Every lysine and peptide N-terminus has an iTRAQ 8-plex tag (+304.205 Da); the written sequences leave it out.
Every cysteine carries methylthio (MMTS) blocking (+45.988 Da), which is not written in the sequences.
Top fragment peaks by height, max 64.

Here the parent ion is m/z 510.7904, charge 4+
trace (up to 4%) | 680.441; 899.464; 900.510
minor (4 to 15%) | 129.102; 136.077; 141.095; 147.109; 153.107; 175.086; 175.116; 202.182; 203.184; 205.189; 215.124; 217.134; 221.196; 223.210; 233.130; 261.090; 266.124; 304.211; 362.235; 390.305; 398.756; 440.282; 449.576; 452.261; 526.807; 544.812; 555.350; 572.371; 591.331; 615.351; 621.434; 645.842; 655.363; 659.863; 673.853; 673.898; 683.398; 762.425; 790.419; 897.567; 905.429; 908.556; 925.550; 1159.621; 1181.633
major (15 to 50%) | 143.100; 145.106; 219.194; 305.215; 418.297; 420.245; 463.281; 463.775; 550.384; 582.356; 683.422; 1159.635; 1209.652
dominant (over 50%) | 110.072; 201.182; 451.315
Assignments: y1 +K at 451.315; y2 +V at 550.384; y3 +A at 621.434; b1 +I at 418.297; b2 +H at 555.350; b3 +Q at 683.422; b4 2+ +I at 398.756; b5 +E at 925.550; b5 2+ at 463.281; b6 2+ +Y at 544.812; b7 +A at 1159.635; b8 2+ +M at 645.842; a1 at 390.305; internal-ME at 261.090; internal-HQ at 266.124; immonium H at 110.072; immonium Y at 136.077; whole tag at 305.215
Candidates, best first:
1) IHQIEYAMEAVK [confident, 99%]
Modifications: only the fixed ones
Molecular formula: C78[13C]14H150N22[15N]2O25S
Calculated mass: 2039.1335 Da
Mass error: -0.5 ppm
Cleavages seen: 11 of 11
Protein: Proteasome subunit alpha type-1 (PSMA1, P25786)
Neutral mass: 2039.132 Da
Residues the ladder does not order: none

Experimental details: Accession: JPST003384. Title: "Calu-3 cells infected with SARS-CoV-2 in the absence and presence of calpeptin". The analysed material came from Homo sapiens. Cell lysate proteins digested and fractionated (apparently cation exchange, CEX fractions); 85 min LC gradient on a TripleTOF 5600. Experimental condition: strain: Calu-3; material: cells. Digestion was done with trypsin. The instrument in this experiment was TripleTOF 5600.